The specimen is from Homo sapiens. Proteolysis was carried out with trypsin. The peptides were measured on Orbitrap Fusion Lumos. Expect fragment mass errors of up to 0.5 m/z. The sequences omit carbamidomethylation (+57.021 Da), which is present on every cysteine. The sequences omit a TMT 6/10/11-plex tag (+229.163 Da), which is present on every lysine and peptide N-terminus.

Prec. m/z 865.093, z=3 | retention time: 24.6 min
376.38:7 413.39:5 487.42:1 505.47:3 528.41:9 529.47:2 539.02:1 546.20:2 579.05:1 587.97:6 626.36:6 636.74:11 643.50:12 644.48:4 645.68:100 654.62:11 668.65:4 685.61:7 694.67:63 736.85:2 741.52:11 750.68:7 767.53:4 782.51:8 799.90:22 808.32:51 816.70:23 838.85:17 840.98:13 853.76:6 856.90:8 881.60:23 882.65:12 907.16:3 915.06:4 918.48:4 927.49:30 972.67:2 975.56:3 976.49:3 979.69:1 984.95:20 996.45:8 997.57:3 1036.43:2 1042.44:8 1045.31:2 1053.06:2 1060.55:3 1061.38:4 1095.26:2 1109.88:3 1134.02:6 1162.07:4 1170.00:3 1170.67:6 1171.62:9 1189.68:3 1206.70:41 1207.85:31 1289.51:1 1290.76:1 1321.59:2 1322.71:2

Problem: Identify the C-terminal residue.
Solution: K (lysine).

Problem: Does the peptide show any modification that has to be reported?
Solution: Yes. Modification entry: phosphorylation on S3.

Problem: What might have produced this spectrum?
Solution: GGS[+79.9663]DDSSKDPIDVNYEK
Confidence: 0.90
Other possibilities: GGSDDS[+79.9663]SKDPIDVNYEK 0.05

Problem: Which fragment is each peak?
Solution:
645.68  b9-H3PO4²⁺
694.67  b9²⁺
808.32  b12-H3PO4²⁺
1206.70  y8
1207.85  y8+i
927.49  y12²⁺
881.60  y5
984.95  y13²⁺
882.65  y5+i
643.50  b5-H3PO4
636.74  b8²⁺
741.52  b5
528.41  b4-H3PO4
996.45  y6 or b15-H3PO4²⁺
856.90  b12²⁺
782.51  y4
376.38  y1
626.36  b4
587.97  b8-H3PO4²⁺
413.39  b3-H3PO4
644.48  b5-H3PO4+i
505.47  y2
1060.55  b16-H3PO4²⁺
975.56  y13-H2O²⁺
1189.68  y8-NH3
529.47  b4-H3PO4+i

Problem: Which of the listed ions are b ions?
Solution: b4, b5, b8, b9 and b12.

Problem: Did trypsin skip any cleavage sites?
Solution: 1: after K8.

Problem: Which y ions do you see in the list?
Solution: y1, y2, y4, y5, y8, y12 and y13.